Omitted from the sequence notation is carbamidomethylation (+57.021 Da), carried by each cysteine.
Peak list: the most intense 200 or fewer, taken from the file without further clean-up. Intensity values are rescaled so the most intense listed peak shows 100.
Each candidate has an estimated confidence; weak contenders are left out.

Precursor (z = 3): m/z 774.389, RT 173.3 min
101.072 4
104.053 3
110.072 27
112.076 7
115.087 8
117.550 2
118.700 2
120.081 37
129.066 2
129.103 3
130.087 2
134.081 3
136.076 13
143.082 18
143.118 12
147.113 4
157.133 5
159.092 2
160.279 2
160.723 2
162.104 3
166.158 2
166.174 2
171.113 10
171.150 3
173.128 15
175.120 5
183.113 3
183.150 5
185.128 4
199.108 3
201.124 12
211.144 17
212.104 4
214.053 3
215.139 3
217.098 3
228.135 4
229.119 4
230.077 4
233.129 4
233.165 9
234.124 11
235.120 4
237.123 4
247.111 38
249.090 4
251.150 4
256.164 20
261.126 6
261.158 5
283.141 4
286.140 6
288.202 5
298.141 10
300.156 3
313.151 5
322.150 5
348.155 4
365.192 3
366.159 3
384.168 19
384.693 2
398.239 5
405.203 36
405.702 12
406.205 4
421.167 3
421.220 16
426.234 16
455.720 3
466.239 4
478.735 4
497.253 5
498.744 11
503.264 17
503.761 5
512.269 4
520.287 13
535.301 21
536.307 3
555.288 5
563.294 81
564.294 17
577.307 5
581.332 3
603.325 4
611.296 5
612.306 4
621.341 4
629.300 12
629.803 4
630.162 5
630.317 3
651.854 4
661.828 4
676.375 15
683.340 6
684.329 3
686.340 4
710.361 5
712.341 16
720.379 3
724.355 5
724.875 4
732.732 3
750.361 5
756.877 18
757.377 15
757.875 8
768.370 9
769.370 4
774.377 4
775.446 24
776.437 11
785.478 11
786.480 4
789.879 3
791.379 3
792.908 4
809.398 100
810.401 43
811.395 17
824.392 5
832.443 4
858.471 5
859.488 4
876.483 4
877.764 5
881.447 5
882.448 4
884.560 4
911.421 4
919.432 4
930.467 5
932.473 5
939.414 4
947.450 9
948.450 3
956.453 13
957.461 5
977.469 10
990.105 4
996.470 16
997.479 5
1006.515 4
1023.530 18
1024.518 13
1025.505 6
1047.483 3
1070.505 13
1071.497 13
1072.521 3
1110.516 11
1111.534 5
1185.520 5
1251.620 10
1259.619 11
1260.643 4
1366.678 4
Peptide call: AALPSHVVTM(ox)LDNFPTNLHPM
ID confidence: very strong, 99%
Chemical formula: C103H161N27O30S2 | Calculated mass: 2320.1344 Da | Matched intensity: 61% | Source protein: Citrate synthase, mitochondrial (CS, O75390) | Organism: Homo sapiens | Residues the ladder does not order: P4-H6, V8-T9, P20-M21
Assignments: 104.053 immonium M | 110.072 immonium H | 115.087 a2 | 120.081 immonium F | 143.082 b2 | 157.133 int(AL-28) | 171.113 int(PT-28) | 173.128 int(VT-28) | 183.113 int(VT-18) | 183.150 int(LP-28) | 185.128 int(AL) | 199.108 int(PT) | 201.124 int(VT) | 211.144 int(LP) | 228.135 int(NL) | 229.119 int(LD) | 230.077 int(DN) | 233.129 int(M(ox)L-28) | 235.120 int(HP) | 247.111 y2 | 249.090 int(TM(ox)) | 251.150 int(LH) | 256.164 b3 | 261.126 int(M(ox)L) | 313.151 int(PTN) | 322.150 int(PSH) | 348.155 y6-17(2+) | 365.192 int(NLH) | 366.159 y3-18 | 384.168 y3 | 405.203 y7(2+) | 405.702 y7(2+) 13C | 406.205 y7(2+) 13C2 | 421.220 int(PSHV) | 426.234 int(PTNL) | 466.239 int(TNLH) | 478.735 y8(2+) | 497.253 y4 | 503.264 b10-18(2+) | 503.761 b10-18(2+) 13C | 512.269 b10(2+) | 520.287 int(PSHVV) | 563.294 int(PTNLH) | 564.294 int(PTNLH) 13C | 577.307 b6 | 611.296 y5 | 676.375 b7 | 683.340 b13(2+) | 712.341 y6 | 756.877 b14(2+) | 757.377 b14(2+) 13C | 757.875 b14(2+) 13C2 | 768.370 parent-18(3+) | 774.377 parent(3+) | 791.379 y7-18 | 809.398 y7 | 810.401 y7 13C | 858.471 b9-18 | 876.483 b9 | 956.453 y8 | 957.461 y8 13C | 1023.530 b10 | 1070.505 y9 | 1185.520 y10 | 1251.620 b12

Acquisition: The analysed material came from Homo sapiens. Sample details: material: formalin-fixed paraffin-embedded tumor tissue; clinical group: diffuse large B-cell lymphoma; mixed: patient tumor and super-SILAC cell line standard; extract: tryptic peptides, strong anion exchange fractionation. Ion dissociation was performed by HCD.